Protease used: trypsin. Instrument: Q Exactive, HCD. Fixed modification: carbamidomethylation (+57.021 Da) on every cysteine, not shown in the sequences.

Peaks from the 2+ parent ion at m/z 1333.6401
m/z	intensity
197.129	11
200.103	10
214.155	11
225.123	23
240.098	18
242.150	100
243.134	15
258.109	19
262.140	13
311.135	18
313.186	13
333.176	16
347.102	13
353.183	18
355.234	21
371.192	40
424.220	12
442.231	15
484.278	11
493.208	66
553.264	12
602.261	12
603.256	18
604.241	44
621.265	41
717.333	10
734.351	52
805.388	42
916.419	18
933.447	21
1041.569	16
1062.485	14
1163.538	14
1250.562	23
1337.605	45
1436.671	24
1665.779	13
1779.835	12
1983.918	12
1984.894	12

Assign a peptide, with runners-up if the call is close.
* LQLEQAGFNTQVSSTEQALQCADK: confident

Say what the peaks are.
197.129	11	unassigned
200.103	10	internal-QA
214.155	11	a2
225.123	23	b2-NH3
240.098	18	internal-EQ-H2O
242.150	100	b2
243.134	15	internal-LE
258.109	19	internal-EQ
262.140	13	y2
311.135	18	unassigned
313.186	13	internal-QAL
333.176	16	y3
347.102	13	internal-CAD
353.183	18	internal-QLE-H2O
355.234	21	b3
371.192	40	internal-QLE
424.220	12	unassigned
442.231	15	internal-LEQA
484.278	11	b4
493.208	66	y4
553.264	12	unassigned
602.261	12	unassigned
603.256	18	y5-H2O
604.241	44	y5-NH3
621.265	41	y5
717.333	10	unassigned
734.351	52	y6
805.388	42	y7
916.419	18	y8-NH3
933.447	21	y8
1041.569	16	unassigned
1062.485	14	y9
1163.538	14	y10
1250.562	23	y11
1337.605	45	y12
1436.671	24	y13
1665.779	13	y15
1779.835	12	y16
1983.918	12	y18
1984.894	12	unassigned

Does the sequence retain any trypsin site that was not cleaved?
It has none.

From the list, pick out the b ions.
b2, b3 and b4.

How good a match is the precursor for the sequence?
The calculated value is m/z 1333.6400, and the resulting error is +0.1 ppm.